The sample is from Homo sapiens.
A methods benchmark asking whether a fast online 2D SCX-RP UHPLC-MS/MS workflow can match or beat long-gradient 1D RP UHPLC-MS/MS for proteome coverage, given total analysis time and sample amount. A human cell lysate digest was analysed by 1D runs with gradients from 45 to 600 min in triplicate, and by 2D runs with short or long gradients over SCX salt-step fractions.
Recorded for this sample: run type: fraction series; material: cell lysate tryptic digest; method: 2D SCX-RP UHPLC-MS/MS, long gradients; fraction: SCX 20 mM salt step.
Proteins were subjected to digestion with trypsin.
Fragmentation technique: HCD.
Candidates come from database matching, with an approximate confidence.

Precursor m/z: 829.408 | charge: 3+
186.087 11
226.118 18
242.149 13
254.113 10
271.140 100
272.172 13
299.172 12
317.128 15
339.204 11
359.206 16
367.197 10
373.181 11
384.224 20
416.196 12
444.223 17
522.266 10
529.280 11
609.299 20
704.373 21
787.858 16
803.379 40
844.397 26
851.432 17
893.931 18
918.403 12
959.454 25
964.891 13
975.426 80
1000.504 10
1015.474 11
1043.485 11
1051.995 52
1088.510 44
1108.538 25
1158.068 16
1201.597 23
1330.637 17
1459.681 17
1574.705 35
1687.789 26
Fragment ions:
| m/z | ion |
|---|---|
| 272.172 | y2 |
| 359.206 | y3 |
| 522.266 | y4 |
| 609.299 | y5 |
| 803.379 | y7 |
| 918.403 | y8 |
| 975.426 | y9 |
| 1088.510 | y10 |
| 1201.597 | y11 |
| 1330.637 | y12 |
| 1459.681 | y13 |
| 1574.705 | y14 |
| 787.858 | y14 2+ |
| 1687.789 | y15 |
| 844.397 | y15 2+ |
| 893.931 | y16 2+ |
| 959.454 | y17 2+ |
| 1051.995 | y19 2+ |
| 1108.538 | y20 2+ |
| 1158.068 | y21 2+ |
| 271.140 | b2 |
| 384.224 | b3 |
| 1043.485 | y19-NH3 2+ |
| 254.113 | b2-NH3 |
| 367.197 | b3-NH3 |
| 186.087 | int(GQ) |
| 299.172 | int(LGQ) |
| 317.128 | int(GQM) |
| 416.196 | int(GQMV) |
Top hit: [+43.0058]-QVLGQMVIDEELLGDGHSYSPR, 0.99
PTMs: carbamylation on the N-terminus; Theoretical neutral mass: 2485.1907 Da; Bond coverage: 18 of 21; Organism: Homo sapiens; Stretches of unproven order: G4-Q5, G16-H17, P21-R22